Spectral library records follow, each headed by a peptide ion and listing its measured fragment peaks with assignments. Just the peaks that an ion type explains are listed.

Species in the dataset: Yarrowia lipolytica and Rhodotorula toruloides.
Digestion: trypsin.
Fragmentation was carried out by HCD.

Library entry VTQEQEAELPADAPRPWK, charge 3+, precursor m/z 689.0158
147.112|4 y1
173.128|18 a2
183.113|7 b2-H2O
201.086|12 internal EA
201.122|12 b2
212.102|5 internal TQ-H2O
230.113|18 internal TQ
240.097|15 internal QE-H2O
258.108|21 internal QE
284.124|15 internal PAD
311.172|9 b3-H2O
312.120|7 internal EAE-H2O
329.144|6 internal QEA
330.129|11 internal EAE
355.159|6 internal PADA
359.157|11 internal TQE
377.721|5 y6++
430.243|7 y3
458.189|4 internal EQEA
519.280|54 y9++
575.823|12 y10++
576.326|15 y10++ M+1
640.352|5 y11++
675.864|10 y12++
676.360|11 y12++ M+1
683.396|23 y5
740.381|5 y13++
740.880|8 y13++ M+1
754.436|39 y6
795.907|13 y14-NH3++
860.428|11 y15-NH3++
868.933|7 y15++
924.462|10 y16-NH3++
940.501|16 y8
1037.551|100 y9
1150.641|13 y10
1279.684|4 y11
Confidence: high, 99%

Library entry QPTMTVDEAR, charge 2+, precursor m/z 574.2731
158.092|2 y1-NH3
175.118|8 y1
205.100|5 internal TM-CO
208.107|11 b2-H2O
209.091|3 b2-NH3
233.094|4 internal TM
246.156|12 y2
310.140|19 b3-NH3
334.145|2 internal TMT
375.199|9 y3
441.182|2 b4-NH3
452.713|3 y8-H2O++
490.227|15 y4
510.249|2 y9++
542.231|5 b5-NH3
565.272|100 prec-H2O++
589.297|23 y5
690.346|35 y6
755.340|3 b7-H2O
821.384|11 y7
884.382|5 b8-H2O
922.435|21 y8
Confidence: high, 99%